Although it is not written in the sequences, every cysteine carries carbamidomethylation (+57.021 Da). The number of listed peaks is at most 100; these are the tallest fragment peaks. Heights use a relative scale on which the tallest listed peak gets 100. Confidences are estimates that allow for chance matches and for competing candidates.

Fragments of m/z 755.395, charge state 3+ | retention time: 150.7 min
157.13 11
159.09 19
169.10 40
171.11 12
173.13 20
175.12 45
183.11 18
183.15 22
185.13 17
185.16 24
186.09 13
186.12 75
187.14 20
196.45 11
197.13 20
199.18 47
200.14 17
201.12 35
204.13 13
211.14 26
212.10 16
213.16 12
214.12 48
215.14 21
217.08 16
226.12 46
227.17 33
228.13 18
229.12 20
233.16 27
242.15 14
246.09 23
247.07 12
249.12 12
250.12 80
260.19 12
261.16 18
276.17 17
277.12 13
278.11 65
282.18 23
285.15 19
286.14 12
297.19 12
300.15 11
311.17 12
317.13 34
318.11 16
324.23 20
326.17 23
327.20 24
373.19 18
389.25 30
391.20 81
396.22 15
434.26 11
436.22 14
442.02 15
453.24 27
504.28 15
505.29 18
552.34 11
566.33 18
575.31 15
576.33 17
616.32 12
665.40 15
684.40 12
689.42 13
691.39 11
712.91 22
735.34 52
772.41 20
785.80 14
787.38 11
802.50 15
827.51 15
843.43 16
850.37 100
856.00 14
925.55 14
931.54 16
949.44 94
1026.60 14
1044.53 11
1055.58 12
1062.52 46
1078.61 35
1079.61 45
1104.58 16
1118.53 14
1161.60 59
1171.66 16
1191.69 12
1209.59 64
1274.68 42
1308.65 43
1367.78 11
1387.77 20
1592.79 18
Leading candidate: NYLPAINGIVFLVDCADLTR
Confidence: 0.99
PTMs: only the fixed ones | Formula: C102H162N26O30S | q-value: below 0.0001 | Species: Sparus aurata
Peak labels:
175.12  y1
186.12  y3-H2O^2
250.12  a2
276.17  y2
278.11  b2
282.18  internal LPA
285.15  internal ING
300.15  internal ADL
373.19  b3-H2O
389.25  y3
391.20  b3
396.22  internal PAIN
453.24  internal PAING
504.28  y4
566.33  internal PAINGI
575.31  y5
735.34  y6
843.43  b8
850.37  y7
949.44  y8
1055.58  b10
1062.52  y9
1209.59  y10
1308.65  y11
1592.79  y14

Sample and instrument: Sampled organism(s): Sparus aurata. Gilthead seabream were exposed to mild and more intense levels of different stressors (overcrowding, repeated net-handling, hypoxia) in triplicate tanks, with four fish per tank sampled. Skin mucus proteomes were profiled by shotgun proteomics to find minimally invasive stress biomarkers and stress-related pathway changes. Conditions of this sample: material: skin mucus; treatment: repeated net-handling. Protein cleavage by trypsin. These spectra were measured on Q Exactive.